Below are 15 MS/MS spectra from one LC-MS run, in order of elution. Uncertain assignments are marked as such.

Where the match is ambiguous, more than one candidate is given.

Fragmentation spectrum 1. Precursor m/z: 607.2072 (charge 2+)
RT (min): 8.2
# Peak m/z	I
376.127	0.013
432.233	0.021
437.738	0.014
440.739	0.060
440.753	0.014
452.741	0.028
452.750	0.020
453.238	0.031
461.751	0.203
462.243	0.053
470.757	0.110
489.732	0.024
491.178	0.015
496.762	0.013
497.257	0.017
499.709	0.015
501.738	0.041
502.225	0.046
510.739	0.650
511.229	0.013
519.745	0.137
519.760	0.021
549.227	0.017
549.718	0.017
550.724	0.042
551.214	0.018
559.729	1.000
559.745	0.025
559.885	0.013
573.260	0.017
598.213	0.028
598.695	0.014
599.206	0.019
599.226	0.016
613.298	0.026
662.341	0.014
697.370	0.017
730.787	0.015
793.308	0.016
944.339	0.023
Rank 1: Y[Phospho]Y[Phospho]NSDVHR
Estimated probability: 40%
Other contenders: YY[Phospho]NS[Phospho]DVHR (15%); Y[Phospho]YNS[Phospho]DVHR (5%)
The fragments leave the site open.
Identified fragments, assuming the first: {"598.213": "p-H2O 2+", "598.695": "p-NH3 2+", "613.298": "y5"}

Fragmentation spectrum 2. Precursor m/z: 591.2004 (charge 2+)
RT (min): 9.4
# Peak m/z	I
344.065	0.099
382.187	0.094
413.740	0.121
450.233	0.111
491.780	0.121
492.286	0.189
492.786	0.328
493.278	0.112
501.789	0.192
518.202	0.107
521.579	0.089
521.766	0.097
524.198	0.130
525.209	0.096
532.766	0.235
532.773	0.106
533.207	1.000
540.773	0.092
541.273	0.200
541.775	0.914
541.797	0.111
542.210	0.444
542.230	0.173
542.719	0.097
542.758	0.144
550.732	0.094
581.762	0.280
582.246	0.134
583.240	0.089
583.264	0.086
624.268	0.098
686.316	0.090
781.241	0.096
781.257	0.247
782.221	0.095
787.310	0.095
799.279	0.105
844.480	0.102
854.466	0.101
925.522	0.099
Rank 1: HIGY[Phospho]DDSS[Phospho]K
Estimated probability: 40%
Other contenders: HIGY[Phospho]DDS[Phospho]SK (20%)
The fragments leave the site open.
Identified fragments, assuming the first: {"542.210": "p-H3PO4 2+", "781.257": "b6"}

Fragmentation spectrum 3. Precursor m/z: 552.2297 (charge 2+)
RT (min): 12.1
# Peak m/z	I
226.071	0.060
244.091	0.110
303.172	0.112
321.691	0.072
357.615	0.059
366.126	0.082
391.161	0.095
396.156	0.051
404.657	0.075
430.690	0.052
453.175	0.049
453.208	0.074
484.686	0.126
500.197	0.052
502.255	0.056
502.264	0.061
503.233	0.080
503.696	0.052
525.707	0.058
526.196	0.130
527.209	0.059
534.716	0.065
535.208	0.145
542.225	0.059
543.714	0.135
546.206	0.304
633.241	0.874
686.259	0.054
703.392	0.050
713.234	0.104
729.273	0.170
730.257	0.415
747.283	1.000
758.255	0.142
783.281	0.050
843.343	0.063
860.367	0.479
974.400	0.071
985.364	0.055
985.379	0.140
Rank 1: ENLNSY[Phospho]QR
Estimated probability: 99%
Modifications: phosphorylation on Y6
Identified fragments: {"244.091": "b2", "303.172": "y2", "430.690": "y6 2+", "453.208": "b4-H2O", "503.233": "p-H3PO4 2+", "543.714": "p-NH3 2+", "546.206": "y3", "633.241": "y4", "729.273": "y5-H2O", "730.257": "y5-NH3", "747.283": "y5", "783.281": "b6-H2O", "843.343": "y6-NH3", "860.367": "y6", "974.400": "y7"}

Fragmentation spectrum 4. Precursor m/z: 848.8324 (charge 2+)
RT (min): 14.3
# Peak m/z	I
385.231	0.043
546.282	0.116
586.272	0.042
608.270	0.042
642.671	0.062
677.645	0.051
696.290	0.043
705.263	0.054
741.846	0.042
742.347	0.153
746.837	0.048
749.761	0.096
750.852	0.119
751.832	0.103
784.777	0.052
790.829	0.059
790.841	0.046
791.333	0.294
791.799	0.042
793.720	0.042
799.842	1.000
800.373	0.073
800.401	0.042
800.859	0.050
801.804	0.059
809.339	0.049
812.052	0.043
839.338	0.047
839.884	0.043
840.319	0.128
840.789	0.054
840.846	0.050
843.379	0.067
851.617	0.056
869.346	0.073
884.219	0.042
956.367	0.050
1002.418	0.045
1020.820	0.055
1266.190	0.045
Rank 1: KADATS[Phospho]SQDS[Phospho]ELER
Estimated probability: 30%
Other contenders: KADAT[Phospho]SSQDS[Phospho]ELER (25%); KADATSS[Phospho]QDS[Phospho]ELER (25%)
The fragments leave the site open.
Identified fragments, assuming the first: {"546.282": "y4", "784.777": "y13 2+", "799.842": "p-H3PO4 2+", "840.319": "p-NH3 2+", "869.346": "b8", "956.367": "y7"}

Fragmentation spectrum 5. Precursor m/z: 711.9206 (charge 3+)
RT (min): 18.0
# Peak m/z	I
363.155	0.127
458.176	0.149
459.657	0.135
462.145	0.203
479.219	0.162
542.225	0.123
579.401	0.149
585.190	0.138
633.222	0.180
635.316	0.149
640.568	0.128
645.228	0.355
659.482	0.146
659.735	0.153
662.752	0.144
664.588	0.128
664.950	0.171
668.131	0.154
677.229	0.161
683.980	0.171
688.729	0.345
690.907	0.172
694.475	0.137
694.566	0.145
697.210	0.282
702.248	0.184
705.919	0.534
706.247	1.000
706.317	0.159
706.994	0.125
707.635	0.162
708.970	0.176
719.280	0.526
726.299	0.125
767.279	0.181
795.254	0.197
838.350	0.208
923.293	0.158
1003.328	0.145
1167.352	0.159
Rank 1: SNHY[Phospho]DPEEDEEY[Phospho]YRK
Estimated probability: 45%
Other contenders: SNHY[Phospho]DPEEDEEYY[Phospho]RK (35%)
The fragments leave the site open.
Identified fragments, assuming the first: {"462.145": "b7 2+", "697.210": "b5", "705.919": "p-H2O 3+", "706.247": "p-NH3 3+", "719.280": "y10 2+", "838.350": "y5", "923.293": "b7", "1167.352": "b9"}

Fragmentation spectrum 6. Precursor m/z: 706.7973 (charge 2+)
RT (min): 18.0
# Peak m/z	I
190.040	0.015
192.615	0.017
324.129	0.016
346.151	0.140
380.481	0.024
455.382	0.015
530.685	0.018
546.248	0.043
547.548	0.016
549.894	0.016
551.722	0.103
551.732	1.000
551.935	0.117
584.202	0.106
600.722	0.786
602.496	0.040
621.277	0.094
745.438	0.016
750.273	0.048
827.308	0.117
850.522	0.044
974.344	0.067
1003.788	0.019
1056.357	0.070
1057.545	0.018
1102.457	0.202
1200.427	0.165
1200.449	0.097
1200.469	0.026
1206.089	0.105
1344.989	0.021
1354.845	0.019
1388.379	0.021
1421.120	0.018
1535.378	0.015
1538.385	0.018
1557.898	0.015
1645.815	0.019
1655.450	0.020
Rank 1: VIPEDAS[Phospho]ESEEK
Estimated probability: 80%
Other contenders: VIPEDASES[Phospho]EEK (10%)
The fragments leave the site open.
Identified fragments, assuming the first: {"551.732": "y10-H3PO4 2+", "600.722": "y10 2+", "621.277": "y5", "974.344": "y8", "1102.457": "y10-H3PO4", "1200.427": "y10"}

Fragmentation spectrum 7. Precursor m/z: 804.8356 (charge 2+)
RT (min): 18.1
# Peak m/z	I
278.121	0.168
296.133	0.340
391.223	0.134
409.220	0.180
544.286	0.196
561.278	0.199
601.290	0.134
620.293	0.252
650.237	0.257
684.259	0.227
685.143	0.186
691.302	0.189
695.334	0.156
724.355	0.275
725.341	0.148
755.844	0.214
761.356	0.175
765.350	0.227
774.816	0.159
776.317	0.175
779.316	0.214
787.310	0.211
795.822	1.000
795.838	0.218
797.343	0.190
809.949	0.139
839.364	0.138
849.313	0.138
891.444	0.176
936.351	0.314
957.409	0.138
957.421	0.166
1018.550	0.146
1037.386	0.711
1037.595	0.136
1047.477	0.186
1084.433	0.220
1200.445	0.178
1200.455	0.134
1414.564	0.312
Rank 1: GHTLYTSDY[Phospho]TNEK
Estimated probability: 98%
Modifications: phosphorylation on Y9
Identified fragments: {"278.121": "b3-H2O", "296.133": "b3", "409.220": "b4", "755.844": "p-H3PO4 2+", "776.317": "y12 2+", "795.822": "p-H2O 2+", "849.313": "y6", "936.351": "y7", "1037.386": "y8", "1200.445": "y9", "1414.564": "y11"}

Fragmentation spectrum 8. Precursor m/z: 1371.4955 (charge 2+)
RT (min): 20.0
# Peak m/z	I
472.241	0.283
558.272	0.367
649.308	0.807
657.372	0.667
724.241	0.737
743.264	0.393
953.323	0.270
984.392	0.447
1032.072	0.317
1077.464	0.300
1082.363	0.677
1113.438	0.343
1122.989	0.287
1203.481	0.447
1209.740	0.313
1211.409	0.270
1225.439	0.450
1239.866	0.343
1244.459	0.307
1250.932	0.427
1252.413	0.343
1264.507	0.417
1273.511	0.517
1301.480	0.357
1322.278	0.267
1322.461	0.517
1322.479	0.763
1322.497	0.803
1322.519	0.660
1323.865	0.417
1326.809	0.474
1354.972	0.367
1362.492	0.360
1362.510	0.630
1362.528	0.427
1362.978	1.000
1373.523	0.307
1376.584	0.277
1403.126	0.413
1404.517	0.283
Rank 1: LQEEGGGS[Phospho]DEEETGS[Phospho]PSEDGMQSAR
Estimated probability: 85%
Modifications: phosphorylation on S8 and phosphorylation on S15
Identified fragments: {"649.308": "y6", "953.323": "b9", "984.392": "b10-H3PO4", "1077.464": "y10", "1082.363": "b10", "1113.438": "b11-H3PO4", "1211.409": "b11", "1244.459": "y11", "1301.480": "y12", "1322.497": "p-H3PO4 2+", "1362.492": "p-H2O 2+", "1362.978": "p-NH3 2+"}

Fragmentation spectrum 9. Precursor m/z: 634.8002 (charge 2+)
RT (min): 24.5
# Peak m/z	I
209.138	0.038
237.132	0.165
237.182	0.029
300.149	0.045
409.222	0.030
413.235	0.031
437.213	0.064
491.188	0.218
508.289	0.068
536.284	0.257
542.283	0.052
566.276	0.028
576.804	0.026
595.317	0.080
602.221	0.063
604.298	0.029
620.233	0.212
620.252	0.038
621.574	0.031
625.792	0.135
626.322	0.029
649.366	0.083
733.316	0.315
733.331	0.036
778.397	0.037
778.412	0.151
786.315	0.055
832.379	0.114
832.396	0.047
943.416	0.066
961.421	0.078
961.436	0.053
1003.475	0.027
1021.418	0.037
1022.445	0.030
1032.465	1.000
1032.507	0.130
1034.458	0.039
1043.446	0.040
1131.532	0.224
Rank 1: HVAEVLEY[Phospho]TK
Estimated probability: 99%
Modifications: phosphorylation on Y8
Identified fragments: {"209.138": "a2", "237.132": "b2", "409.222": "a4", "413.235": "int AEVL", "437.213": "b4", "491.188": "y3", "508.289": "a5", "536.284": "b5", "566.276": "y9 2+", "602.221": "y4-H2O", "620.233": "y4", "625.792": "p-H2O 2+", "649.366": "b6", "733.316": "y5", "778.412": "b7", "832.379": "y6", "943.416": "y7-H2O", "961.421": "y7", "1032.465": "y8", "1131.532": "y9"}

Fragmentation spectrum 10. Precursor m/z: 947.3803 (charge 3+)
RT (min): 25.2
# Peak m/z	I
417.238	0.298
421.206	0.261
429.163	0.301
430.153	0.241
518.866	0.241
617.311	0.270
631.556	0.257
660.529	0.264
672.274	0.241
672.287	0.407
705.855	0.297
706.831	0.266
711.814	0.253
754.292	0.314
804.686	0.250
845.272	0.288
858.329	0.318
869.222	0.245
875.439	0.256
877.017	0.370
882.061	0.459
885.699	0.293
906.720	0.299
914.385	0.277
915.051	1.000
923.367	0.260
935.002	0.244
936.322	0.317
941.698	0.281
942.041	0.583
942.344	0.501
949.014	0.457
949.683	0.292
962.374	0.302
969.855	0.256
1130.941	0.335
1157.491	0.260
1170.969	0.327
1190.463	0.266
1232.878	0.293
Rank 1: SPDEATAADQESEDDLSAS[Phospho]RTS[Phospho]LER
Estimated probability: 5%
Other contenders: SPDEATAADQESEDDLS[Phospho]ASRTS[Phospho]LER (5%); SPDEATAADQESEDDLS[Phospho]AS[Phospho]RTSLER (5%); SPDEATAADQES[Phospho]EDDLSASRTS[Phospho]LER (5%)
The fragments leave the site open.
Identified fragments, assuming the first: {"421.206": "y6 2+", "429.163": "b4", "672.287": "b7", "941.698": "p-NH3 3+", "942.041": "p-NH3 3+ 13C", "1157.491": "y21-H3PO4 2+", "1170.969": "y20 2+"}

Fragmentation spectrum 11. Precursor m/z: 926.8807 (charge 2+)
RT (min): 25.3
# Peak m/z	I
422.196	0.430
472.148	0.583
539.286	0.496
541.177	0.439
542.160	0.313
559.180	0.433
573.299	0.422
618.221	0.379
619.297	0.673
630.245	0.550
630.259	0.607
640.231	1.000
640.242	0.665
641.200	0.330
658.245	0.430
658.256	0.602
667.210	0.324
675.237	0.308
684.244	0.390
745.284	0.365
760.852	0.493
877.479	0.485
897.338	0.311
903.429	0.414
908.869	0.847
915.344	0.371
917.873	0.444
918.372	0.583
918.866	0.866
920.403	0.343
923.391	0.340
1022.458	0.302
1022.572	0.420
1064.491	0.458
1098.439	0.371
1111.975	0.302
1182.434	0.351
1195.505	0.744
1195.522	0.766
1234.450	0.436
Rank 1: LY[Phospho]DSVSSTDGEDSLER
Estimated probability: 90%
Modifications: phosphorylation on Y2
Identified fragments: {"472.148": "b3", "541.177": "b4-H2O", "559.180": "b4", "619.297": "y5", "640.242": "b5-H2O", "658.245": "b5", "745.284": "b6", "915.344": "b8-H2O", "917.873": "p-H2O 2+", "918.372": "p-NH3 2+", "918.866": "p-NH3 2+ 13C", "920.403": "y8", "1195.505": "y11", "1234.450": "b11"}

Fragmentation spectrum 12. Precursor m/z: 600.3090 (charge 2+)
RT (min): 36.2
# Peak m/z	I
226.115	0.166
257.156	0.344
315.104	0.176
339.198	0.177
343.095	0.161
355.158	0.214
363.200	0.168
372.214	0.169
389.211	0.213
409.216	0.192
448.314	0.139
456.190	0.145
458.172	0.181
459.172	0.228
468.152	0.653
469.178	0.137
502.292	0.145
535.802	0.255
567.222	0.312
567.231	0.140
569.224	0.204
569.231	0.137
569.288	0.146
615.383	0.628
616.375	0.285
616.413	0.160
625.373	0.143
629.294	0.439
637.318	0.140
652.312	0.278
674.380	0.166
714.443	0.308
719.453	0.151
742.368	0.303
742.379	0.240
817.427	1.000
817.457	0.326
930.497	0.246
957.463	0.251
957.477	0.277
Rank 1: ELY[Phospho]VILNQK
Estimated probability: 99%
Modifications: phosphorylation on Y3
Identified fragments: {"257.156": "y2-H2O", "389.211": "y3", "458.172": "a3", "468.152": "b3-H2O", "502.292": "y4", "567.222": "b4-H2O", "615.383": "y5", "714.443": "y6", "957.477": "y7"}

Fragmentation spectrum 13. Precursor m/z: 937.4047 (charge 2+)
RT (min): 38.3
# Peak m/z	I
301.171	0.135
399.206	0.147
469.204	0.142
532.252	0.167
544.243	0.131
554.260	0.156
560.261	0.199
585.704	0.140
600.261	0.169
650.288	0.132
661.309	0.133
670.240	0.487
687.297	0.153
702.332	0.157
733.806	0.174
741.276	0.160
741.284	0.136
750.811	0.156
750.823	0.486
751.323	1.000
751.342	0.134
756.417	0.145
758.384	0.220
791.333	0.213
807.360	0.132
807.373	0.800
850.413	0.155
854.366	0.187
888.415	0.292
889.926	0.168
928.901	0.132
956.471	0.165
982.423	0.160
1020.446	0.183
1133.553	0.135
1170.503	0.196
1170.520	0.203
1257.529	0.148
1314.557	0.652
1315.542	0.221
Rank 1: EMLWGSSTQLASDGS[Phospho]PK
Estimated probability: 95%
Other contenders: EMLWGSSTQLAS[Phospho]DGSPK (5%)
The fragments leave the site open.
Modifications: phosphorylation on S15
Identified fragments, assuming the first: {"560.261": "b4", "670.240": "y6", "741.284": "y7", "750.823": "y14 2+", "758.384": "y15-H3PO4 2+", "791.333": "b7", "807.360": "y15 2+", "854.366": "y8", "888.415": "p-H3PO4 2+", "928.901": "p-NH3 2+", "982.423": "y9", "1020.446": "b9", "1170.503": "y11", "1257.529": "y12", "1314.557": "y13"}

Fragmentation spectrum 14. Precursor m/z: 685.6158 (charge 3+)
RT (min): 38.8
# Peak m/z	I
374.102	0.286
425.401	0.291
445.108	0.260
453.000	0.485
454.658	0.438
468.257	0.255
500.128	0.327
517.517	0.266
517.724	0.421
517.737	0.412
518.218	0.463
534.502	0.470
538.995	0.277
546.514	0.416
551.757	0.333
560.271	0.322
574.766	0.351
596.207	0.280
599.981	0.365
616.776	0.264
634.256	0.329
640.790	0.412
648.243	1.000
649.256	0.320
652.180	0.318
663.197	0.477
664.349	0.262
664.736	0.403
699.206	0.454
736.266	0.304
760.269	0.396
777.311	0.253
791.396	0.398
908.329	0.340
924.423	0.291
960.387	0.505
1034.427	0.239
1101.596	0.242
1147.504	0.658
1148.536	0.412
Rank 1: HPVSLEQY[Phospho]LMEGSY[Phospho]NK
Estimated probability: 90%
Modifications: phosphorylation on Y8 and phosphorylation on Y14
Identified fragments: {"445.108": "int SY[Phospho]N", "454.658": "y7 2+", "517.724": "b8 2+", "648.243": "y5", "760.269": "y6-NH3", "791.396": "b7", "908.329": "y7", "1034.427": "b8", "1147.504": "b9"}

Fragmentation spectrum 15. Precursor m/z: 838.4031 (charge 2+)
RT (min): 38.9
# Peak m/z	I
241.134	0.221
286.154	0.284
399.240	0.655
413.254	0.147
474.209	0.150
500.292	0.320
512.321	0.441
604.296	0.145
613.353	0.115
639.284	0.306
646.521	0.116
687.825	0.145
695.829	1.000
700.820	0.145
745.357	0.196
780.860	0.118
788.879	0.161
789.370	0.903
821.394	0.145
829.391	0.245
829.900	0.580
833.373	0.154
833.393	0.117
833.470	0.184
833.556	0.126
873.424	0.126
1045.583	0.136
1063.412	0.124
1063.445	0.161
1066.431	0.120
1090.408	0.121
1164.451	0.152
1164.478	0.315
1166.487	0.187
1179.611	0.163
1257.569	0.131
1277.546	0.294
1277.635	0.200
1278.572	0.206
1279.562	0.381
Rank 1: VWILTDDSDIY[Phospho]KK
Estimated probability: 98%
Modifications: phosphorylation on Y11
Identified fragments: {"286.154": "b2", "399.240": "b3", "413.254": "int WIL", "512.321": "b4", "639.284": "y10 2+", "695.829": "y11 2+", "788.879": "y12 2+", "829.391": "p-H2O 2+", "829.900": "p-NH3 2+", "833.373": "y6", "1063.445": "y8", "1164.478": "y9", "1277.546": "y10"}

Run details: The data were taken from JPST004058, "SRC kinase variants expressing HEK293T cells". This one is from Homo sapiens. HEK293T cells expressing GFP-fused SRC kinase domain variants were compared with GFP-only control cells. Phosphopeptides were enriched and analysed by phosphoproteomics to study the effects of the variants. Sample details: strain: HEK293T; material: cell lysate; extract: TiO2 phosphopeptide enrichment. Proteolysis was carried out with trypsin.